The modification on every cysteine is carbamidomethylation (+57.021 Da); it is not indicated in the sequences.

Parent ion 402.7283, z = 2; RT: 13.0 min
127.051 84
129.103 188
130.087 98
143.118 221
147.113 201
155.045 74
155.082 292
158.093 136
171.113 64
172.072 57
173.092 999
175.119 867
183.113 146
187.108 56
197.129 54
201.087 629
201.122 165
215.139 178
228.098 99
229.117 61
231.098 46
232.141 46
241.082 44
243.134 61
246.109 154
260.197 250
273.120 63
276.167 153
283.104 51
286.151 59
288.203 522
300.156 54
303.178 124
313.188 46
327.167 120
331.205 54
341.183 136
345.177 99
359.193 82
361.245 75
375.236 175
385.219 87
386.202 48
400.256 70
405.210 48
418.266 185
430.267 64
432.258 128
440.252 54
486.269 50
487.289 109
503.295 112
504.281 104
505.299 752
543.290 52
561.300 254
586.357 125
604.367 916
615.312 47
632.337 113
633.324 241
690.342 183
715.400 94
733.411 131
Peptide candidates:
1) AEVSGTLK (high)
Cleavages seen: 7 of 7
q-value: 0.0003
Interpreted peaks: 129.103 = y1-H2O | 130.087 = y1-NH3 | 147.113 = y1 | 173.092 = a2 | 187.108 = internal-VS | 197.129 = internal-TL-H2O | 201.087 = b2 | 201.122 = y4-NH3(2+) | 215.139 = internal-TL | 228.098 = internal-SGT-H2O | 229.117 = internal-EV | 246.109 = internal-SGT | 260.197 = y2 | 300.156 = b3 | 345.177 = internal-VSGT | 359.193 = internal-SGTL | 361.245 = y3 | 400.256 = y4-H2O | 418.266 = y4 | 487.289 = y5-H2O | 505.299 = y5 | 586.357 = y6-H2O | 604.367 = y6 | 715.400 = y7-H2O | 733.411 = y7

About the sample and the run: Sample from Moorella thermoacetica ATCC 39073. Conditions of this sample: strain: ATCC 39073. Protein digestion was performed with trypsin. The peptide ions were fragmented by HCD; the mass spectrometer was Orbitrap Fusion Lumos.